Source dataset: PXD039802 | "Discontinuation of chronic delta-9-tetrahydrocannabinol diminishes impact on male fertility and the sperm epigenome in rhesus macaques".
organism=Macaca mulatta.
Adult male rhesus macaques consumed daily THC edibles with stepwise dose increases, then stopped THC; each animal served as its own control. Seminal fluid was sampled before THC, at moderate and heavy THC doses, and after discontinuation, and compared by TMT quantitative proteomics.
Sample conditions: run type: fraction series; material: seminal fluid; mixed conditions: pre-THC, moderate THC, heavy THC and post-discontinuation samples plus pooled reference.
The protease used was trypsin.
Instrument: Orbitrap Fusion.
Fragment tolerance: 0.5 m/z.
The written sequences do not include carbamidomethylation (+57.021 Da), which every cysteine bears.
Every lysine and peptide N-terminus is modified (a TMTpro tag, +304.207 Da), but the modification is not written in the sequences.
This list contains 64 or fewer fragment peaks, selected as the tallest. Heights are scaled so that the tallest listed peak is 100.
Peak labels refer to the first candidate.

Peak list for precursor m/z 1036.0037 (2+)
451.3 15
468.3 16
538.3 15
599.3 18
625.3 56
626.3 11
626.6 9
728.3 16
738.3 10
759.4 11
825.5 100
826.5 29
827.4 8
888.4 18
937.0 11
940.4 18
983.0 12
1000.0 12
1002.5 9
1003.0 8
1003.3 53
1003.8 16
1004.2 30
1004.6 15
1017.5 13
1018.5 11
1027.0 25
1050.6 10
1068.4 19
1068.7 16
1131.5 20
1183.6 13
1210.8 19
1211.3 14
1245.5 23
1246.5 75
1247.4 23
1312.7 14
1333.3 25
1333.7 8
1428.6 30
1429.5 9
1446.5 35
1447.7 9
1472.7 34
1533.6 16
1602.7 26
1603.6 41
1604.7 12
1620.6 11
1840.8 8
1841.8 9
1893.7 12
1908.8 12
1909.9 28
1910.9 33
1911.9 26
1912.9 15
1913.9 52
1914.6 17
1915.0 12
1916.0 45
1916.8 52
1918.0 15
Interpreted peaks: {"451.3": "y1", "468.3": "b1", "538.3": "y2", "599.3": "b2", "625.3": "y3", "626.3": "y3 isotope", "738.3": "y4", "759.4": "b3", "825.5": "y5", "826.5": "y5 isotope", "888.4": "b4", "940.4": "y6", "1003.3": "b5", "1027.0": "prec-H2O++", "1050.6": "y7-H2O", "1131.5": "b6", "1183.6": "y8", "1246.5": "b7", "1247.4": "b7 isotope", "1312.7": "y9", "1333.7": "b8", "1428.6": "b9-H2O", "1429.5": "b9-H2O isotope", "1446.5": "b9", "1447.7": "b9 isotope", "1472.7": "y10", "1533.6": "b10", "1602.7": "b11-H2O", "1603.6": "y11", "1604.7": "y11 isotope", "1620.6": "b11"}
Possible sequences: {"YMCEN(deam)QDSISSK": 0.98}
Mods: deamidation on N5
Mass error: +1.6 ppm
Cleavages seen: 11 of 11
Observed mass: 2069.993 Da
Stretches of unproven order: none